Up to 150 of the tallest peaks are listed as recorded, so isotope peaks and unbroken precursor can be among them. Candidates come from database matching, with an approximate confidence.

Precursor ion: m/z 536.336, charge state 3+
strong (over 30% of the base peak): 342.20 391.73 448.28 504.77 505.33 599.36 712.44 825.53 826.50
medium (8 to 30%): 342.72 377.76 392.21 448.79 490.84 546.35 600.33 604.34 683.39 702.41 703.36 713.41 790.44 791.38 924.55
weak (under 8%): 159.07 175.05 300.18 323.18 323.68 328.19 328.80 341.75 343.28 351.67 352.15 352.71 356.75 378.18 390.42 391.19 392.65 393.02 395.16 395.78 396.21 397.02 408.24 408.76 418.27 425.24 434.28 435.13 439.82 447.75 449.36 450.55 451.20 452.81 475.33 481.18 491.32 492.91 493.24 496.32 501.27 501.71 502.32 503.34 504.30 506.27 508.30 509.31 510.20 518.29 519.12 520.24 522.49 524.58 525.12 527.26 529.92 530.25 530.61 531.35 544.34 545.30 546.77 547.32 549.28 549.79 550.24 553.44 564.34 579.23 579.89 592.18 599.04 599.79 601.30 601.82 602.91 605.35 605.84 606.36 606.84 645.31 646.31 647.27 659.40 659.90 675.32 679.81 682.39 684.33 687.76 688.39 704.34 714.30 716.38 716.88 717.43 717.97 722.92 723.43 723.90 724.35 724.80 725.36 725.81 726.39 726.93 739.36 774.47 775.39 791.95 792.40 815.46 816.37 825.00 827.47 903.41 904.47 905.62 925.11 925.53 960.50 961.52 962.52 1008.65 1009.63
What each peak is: 502.32 = y(4) | 599.36 = y(5) +P | 300.18 = y(5)++ | 712.44 = y(6) +L | 825.53 = y(7) +L | 924.55 = y(8) +V | 418.27 = b(1) +[TMTpro]-L | 546.35 = b(2) +Q | 683.39 = b(3) +H | 342.20 = b(3)++ | 391.73 = b(4)++ +V | 448.28 = b(5)++ +L | 1008.65 = b(6) +L | 504.77 = b(6)++ | 684.33 = b(3) isotope | 713.41 = y(6) isotope | 826.50 = y(7) isotope | 1009.63 = b(6) isotope
Top hit: [TMTpro]-LQHVLLPVLDR
Match probability: 99%
Molecular formula: C68[13C]7H128N18[15N]2O18; From protein: Complement factor D (CFD, F6YBP7); Measured neutral mass: 1605.986 Da; Stretches of unproven order: V8-R11

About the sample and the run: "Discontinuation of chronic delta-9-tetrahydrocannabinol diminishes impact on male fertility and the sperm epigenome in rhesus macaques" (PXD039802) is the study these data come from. The sample was sourced from Macaca mulatta. Adult male rhesus macaques consumed daily THC edibles with stepwise dose increases, then stopped THC; each animal served as its own control. Seminal fluid was sampled before THC, at moderate and heavy THC doses, and after discontinuation, and compared by TMT quantitative proteomics. Sample details: run type: fraction series; material: seminal fluid; mixed conditions: pre-THC, moderate THC, heavy THC and post-discontinuation samples plus pooled reference. The digesting enzyme was trypsin. Instrument: Orbitrap Fusion. MS2 resolution: low (0.5 m/z tolerance).